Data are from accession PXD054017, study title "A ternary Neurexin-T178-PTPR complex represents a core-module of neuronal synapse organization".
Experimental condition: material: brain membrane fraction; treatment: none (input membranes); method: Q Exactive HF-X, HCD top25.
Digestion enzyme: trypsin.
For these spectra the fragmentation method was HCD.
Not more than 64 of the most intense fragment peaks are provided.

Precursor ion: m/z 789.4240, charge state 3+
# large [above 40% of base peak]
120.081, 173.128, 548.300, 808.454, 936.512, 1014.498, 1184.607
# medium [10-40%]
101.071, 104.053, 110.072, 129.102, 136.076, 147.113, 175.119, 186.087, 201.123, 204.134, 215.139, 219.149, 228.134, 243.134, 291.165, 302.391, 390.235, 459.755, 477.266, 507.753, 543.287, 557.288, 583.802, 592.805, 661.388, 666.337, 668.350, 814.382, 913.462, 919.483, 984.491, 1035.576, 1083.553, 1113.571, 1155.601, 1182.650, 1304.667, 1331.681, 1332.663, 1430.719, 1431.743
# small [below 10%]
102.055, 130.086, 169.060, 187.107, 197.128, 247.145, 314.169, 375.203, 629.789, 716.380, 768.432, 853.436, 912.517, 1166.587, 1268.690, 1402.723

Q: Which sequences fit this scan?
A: TVTNRPVMDVAFVQFLASVSGK (99%)

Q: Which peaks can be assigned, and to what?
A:
| m/z | ion |
|---|---|
| 147.113 | y1 |
| 204.134 | y2 |
| 291.165 | y3 |
| 390.235 | y4 |
| 477.266 | y5 |
| 548.300 | y6 |
| 661.388 | y7 |
| 808.454 | y8 |
| 936.512 | y9 |
| 1035.576 | y10 |
| 1182.650 | y11 |
| 1083.553 | y20++ |
| 201.123 | b2 |
| 768.432 | b7 |
| 1014.498 | b9 |
| 507.753 | b9++ |
| 1113.571 | b10 |
| 557.288 | b10++ |
| 1184.607 | b11 |
| 592.805 | b11++ |
| 1331.681 | b12 |
| 666.337 | b12++ |
| 853.436 | b15++ |
| 129.102 | y1-H2O |
| 130.086 | y1-NH3 |
| 187.107 | y2-NH3 |
| 919.483 | y9-NH3 |
| 459.755 | y9-H2O++ |
| 1166.587 | b11-H2O |
| 583.802 | b11-H2O++ |
| 173.128 | a2 |
| 197.128 | PV internal |
| 219.149 | FV-CO internal |
| 228.134 | VQ internal |
| 247.145 | FV internal |
| 375.203 | FVQ internal |
| 101.071 | immonium Q |
| 104.053 | immonium M |
| 120.081 | immonium F |
| 1332.663 | b12 M+1 |

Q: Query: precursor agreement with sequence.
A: m/z calculated: 789.4227. Resulting error: +1.6 ppm.

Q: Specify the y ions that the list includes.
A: y1, y2, y3, y4, y5, y6, y7, y8, y9, y10, y11 and y20.